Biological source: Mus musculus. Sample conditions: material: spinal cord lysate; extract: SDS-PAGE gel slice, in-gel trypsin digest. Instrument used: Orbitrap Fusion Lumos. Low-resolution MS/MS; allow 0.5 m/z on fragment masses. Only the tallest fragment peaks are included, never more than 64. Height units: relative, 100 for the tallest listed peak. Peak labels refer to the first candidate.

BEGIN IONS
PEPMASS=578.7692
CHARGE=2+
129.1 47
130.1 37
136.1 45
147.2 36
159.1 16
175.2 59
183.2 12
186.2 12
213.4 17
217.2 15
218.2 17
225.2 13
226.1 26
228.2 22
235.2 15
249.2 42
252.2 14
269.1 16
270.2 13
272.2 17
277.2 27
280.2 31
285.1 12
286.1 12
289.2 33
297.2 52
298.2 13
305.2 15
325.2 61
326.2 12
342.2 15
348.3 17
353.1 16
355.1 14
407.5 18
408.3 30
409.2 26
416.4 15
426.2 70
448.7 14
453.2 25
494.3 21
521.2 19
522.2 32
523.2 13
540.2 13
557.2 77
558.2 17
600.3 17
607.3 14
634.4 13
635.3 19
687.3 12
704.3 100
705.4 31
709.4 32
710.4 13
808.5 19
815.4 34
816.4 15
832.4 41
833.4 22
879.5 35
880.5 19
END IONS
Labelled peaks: y1 +R = 175.2; y2 +N = 289.2; y3 +H = 426.2; y4 +M = 557.2; y5 +F = 704.3; y6 +Q = 832.4; b2 +[-17.0265]-QN = 226.1; b3 +V = 325.2; b4 +Q = 453.2; b5 +F = 600.3; y2-NH3 = 272.2; y3-H2O = 408.3; y4-NH3 = 540.2; y5-NH3 = 687.3; a3 = 297.2; y4 isotope = 558.2; y5 isotope = 705.4; y6 isotope = 833.4
Candidate: [-17.0265]-QNVQFMHNR
Estimated probability: 99%
Lower-ranked matches: none close
Modifications: ammonia loss on the N-terminus
Chemical formula: C49H73N17O14S
Monoisotopic mass: 1155.5244 Da
Matched intensity: 43%
Cleavages seen: 7 of 8
Source protein: Ubiquitin carboxyl-terminal hydrolase 9X (Usp9x, P70398)
Order not shown by the fragments: Q1-N2